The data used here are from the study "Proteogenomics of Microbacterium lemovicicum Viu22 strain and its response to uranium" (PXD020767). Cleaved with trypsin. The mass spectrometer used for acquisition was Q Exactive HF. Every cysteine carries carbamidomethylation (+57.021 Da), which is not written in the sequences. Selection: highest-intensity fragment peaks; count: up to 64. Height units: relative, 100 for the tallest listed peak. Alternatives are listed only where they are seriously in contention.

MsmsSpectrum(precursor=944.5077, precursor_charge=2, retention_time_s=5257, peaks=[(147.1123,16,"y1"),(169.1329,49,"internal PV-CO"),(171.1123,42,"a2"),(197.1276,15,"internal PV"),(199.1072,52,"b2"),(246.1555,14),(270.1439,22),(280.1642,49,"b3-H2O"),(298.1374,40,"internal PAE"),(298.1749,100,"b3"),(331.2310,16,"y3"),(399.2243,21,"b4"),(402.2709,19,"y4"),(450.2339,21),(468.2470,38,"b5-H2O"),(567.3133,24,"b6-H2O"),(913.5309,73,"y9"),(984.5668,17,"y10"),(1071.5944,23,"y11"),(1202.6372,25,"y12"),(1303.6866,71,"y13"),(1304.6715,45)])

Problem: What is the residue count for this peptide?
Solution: Residues: 19.

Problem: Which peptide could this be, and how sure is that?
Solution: {"TPVTSVTMSAPAETIAALK": "99%"}

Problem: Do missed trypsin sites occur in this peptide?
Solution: None present.